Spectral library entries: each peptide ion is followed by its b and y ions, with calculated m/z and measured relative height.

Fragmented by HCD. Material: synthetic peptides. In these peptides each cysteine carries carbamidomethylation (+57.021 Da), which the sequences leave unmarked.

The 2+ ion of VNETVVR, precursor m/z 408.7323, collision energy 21
175.119 = 106 [y1]
214.119 = 484 [b2]
237.655 = 3 [y4(2+)]
274.187 = 144 [y2]
302.177 = 7 [y5(2+)]
343.161 = 125 [b3]
359.198 = 117 [y6(2+)]
373.256 = 358 [y3]
444.209 = 23 [b4]
474.303 = 439 [y4]
543.277 = 15 [b5]
603.346 = 999 [y5]
642.346 = 5 [b6]
717.389 = 666 [y6]

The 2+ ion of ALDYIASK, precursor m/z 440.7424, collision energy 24
147.113 = 14 [y1]
185.128 = 263 [b2]
234.145 = 59 [y2]
291.168 = 1 [y5(2+)]
300.155 = 71 [b3]
305.182 = 97 [y3]
348.682 = 2 [y6(2+)]
405.224 = 54 [y7(2+)]
418.266 = 67 [y4]
463.219 = 36 [b4]
576.303 = 5 [b5]
581.329 = 154 [y5]
647.340 = 1 [b6]
696.356 = 999 [y6]
809.440 = 65 [y7]

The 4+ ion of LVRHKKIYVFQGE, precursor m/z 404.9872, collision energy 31
148.060 = 408 [y1]
205.082 = 159 [y2]
213.160 = 23 [b2]
253.664 = 19 [b4(2+)]
317.711 = 34 [b5(2+)]
346.891 = 13 [b8(3+)]
369.261 = 66 [b3]
379.913 = 127 [b9(3+)]
381.758 = 40 [b6(2+)]
428.936 = 422 [b10(3+)]
438.301 = 58 [b7(2+)]
471.622 = 12 [b11(3+)]
490.630 = 10 [b12(3+)]
506.320 = 84 [b4]
519.832 = 196 [b8(2+)]
569.366 = 999 [b9(2+)]
634.415 = 106 [b5]
642.901 = 406 [b10(2+)]
762.510 = 30 [b6]
875.594 = 20 [b7]
1038.657 = 18 [b8]

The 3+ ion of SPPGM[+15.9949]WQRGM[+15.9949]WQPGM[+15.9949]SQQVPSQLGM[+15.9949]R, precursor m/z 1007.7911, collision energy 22
175.119 = 57 [y1]
185.092 = 171 [b2]
282.145 = 56 [b3]
379.176 = 94 [y3]
402.705 = 39 [y7(2+)]
486.202 = 39 [b5]
620.318 = 44 [y5]
737.821 = 392 [b12(2+)]
774.369 = 995 [y14(2+)]
804.403 = 999 [y7]
838.398 = 46 [y15(2+)]
888.376 = 76 [b15(2+)]
903.472 = 126 [y8]
995.922 = 97 [b17(2+)]
1031.530 = 114 [y9]
1059.951 = 119 [b18(2+)]
1109.485 = 393 [b19(2+)]
1111.517 = 92 [y19(2+)]
1246.621 = 71 [y11]
1346.577 = 55 [b11]
1419.141 = 71 [y24(2+)]
1474.635 = 326 [b12]
1547.730 = 185 [y14]

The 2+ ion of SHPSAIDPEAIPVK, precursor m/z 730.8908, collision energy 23
147.113 = 39 [y1]
225.098 = 999 [b2]
246.181 = 7 [y2]
322.151 = 26 [b3]
343.234 = 192 [y3]
409.183 = 19 [b4]
456.318 = 6 [y4]
480.220 = 28 [b5]
503.235 = 13 [b10(2+)]
527.355 = 18 [y5]
559.777 = 7 [b11(2+)]
593.304 = 37 [b6]
608.304 = 6 [b12(2+)]
618.845 = 425 [y12(2+)]
657.838 = 6 [b13(2+)]
687.375 = 28 [y13(2+)]
708.331 = 126 [b7]
753.451 = 176 [y7]
868.477 = 54 [y8]
934.427 = 12 [b9]
981.562 = 41 [y9]
1005.464 = 20 [b10]
1052.599 = 29 [y10]
1118.548 = 117 [b11]
1139.631 = 27 [y11]
1236.683 = 699 [y12]
1314.669 = 10 [b13]

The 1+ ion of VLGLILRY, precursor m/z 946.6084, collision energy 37
182.081 = 14 [y1]
213.160 = 262 [b2]
270.181 = 999 [b3]
338.182 = 70 [y2]
383.265 = 592 [b4]
451.266 = 64 [y3]
496.349 = 153 [b5]
564.350 = 34 [y4]
677.434 = 17 [y5]
734.456 = 36 [y6]
765.535 = 110 [b7]

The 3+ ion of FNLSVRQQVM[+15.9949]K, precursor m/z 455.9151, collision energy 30
147.113 = 252 [y1]
262.119 = 606 [b2]
294.148 = 276 [y2]
375.203 = 41 [b3]
393.217 = 77 [y3]
403.221 = 87 [y6(2+)]
423.235 = 21 [b7(2+)]
452.755 = 329 [y7(2+)]
487.264 = 30 [b8(2+)]
496.271 = 766 [y8(2+)]
552.813 = 999 [y9(2+)]
561.303 = 44 [b5]
609.835 = 764 [y10(2+)]
649.334 = 39 [y5]
805.435 = 41 [y6]
904.503 = 36 [y7]
991.535 = 117 [y8]